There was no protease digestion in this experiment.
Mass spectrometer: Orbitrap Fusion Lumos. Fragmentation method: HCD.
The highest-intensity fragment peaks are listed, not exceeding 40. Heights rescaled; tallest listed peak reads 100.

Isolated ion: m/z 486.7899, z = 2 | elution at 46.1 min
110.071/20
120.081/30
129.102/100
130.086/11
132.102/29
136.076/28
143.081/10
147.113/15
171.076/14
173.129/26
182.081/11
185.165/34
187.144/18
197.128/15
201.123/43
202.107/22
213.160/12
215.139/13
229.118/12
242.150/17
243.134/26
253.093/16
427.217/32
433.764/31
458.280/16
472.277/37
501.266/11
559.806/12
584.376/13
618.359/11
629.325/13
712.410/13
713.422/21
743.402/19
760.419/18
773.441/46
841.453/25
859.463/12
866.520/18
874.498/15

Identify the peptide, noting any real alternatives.
- VLKATAEQI, 95%

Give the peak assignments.
132.102: y1+; 185.165: a2+; 213.160: b2+; 242.150: y2-H2O+; 243.134: y2-NH3+; 584.376: b6+; 713.422: b7+; 760.419: y7+

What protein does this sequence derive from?
2,4-dienoyl-CoA reductase [(3E)-enoyl-CoA-producing], mitochondrial (DECR1, Q16698), residues 95 to 103.

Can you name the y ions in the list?
y1 and y7.

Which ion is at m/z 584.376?
The peak at m/z 584.376 is b6+: the first 6 residues (VLKATA), charge 1+.